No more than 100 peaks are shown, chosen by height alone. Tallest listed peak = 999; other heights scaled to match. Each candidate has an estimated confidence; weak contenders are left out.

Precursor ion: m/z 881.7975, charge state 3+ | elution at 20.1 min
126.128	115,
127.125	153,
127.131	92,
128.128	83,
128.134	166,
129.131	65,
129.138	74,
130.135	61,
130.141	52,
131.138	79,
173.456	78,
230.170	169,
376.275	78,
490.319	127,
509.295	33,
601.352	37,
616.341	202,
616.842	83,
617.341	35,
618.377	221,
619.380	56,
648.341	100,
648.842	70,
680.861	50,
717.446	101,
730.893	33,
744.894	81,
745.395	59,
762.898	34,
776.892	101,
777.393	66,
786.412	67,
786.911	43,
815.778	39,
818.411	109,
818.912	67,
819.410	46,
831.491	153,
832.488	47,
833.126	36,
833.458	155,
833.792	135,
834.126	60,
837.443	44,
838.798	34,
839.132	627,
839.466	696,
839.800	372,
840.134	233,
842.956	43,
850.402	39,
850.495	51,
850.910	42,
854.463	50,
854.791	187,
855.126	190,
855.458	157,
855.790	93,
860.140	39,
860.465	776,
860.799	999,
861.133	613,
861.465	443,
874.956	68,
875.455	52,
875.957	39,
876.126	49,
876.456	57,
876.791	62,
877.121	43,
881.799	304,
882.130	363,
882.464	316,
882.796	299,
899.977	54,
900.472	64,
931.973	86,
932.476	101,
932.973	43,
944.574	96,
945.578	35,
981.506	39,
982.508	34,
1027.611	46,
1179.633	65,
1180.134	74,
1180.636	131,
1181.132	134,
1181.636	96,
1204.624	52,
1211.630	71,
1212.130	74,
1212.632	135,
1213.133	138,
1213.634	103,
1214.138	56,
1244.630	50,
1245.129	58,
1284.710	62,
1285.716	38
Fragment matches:
376.275: y1
490.319: y2
618.377: y3
717.446: y4
831.491: y5
944.574: y6
648.341: b7²⁺
776.892: b9²⁺
850.402: b10²⁺
601.352: y3-NH3
1027.611: y7-CH4SO
1284.710: y9-CH4SO
860.465: precursor-CH4SO³⁺
876.126: precursor-NH3³⁺
881.799: precursor³⁺
230.170: tag ion
126.128: tag reporter
127.125: tag reporter
127.131: tag reporter
128.128: tag reporter
128.134: tag reporter
129.131: tag reporter
129.138: tag reporter
130.135: tag reporter
130.141: tag reporter
131.138: tag reporter
619.380: y3 isotope
648.842: b7²⁺ isotope
777.393: b9²⁺ isotope
832.488: y5 isotope
850.910: b10²⁺ isotope
860.799: precursor-CH4SO³⁺ isotope
861.133: precursor-CH4SO³⁺ 2nd isotope
861.465: precursor-CH4SO³⁺ 3rd isotope
876.456: precursor-NH3³⁺ isotope
876.791: precursor-NH3³⁺ 2nd isotope
877.121: precursor-NH3³⁺ 3rd isotope
882.130: precursor³⁺ isotope
882.464: precursor³⁺ 2nd isotope
882.796: precursor³⁺ 3rd isotope
945.578: y6 isotope
1285.716: y9-CH4SO isotope
Candidates:
#1 [+229.1629]-M[+15.9949]SMK[+229.1629]EVDEQM[+15.9949]LNVQNK[+229.1629] - 0.90
#2 [+229.1629]-MSM[+15.9949]K[+229.1629]EVDEQM[+15.9949]LNVQNK[+229.1629] - 0.05
Same sequence; the site is what is uncertain.
Modified residues: a TMT 6/10/11-plex tag on the N-terminus, oxidation on M1, a TMT 6/10/11-plex tag on K4, oxidation on M10 and a TMT 6/10/11-plex tag on K16 | Formula: C102[13C]12H194N25[15N]3O36S3 | Precursor mass error: +0.8 ppm | Bonds covered: 8 of 15 | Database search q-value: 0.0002 | Measured neutral mass: 2642.371 Da | Residues the ladder does not order: M1-D7, E8-Q9

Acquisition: The sample was taken from Homo sapiens. The sample: material: sperm from semen; clinical group: normal. The protease used was trypsin. Tandem mass spectra were obtained on Orbitrap Fusion by means of HCD fragmentation.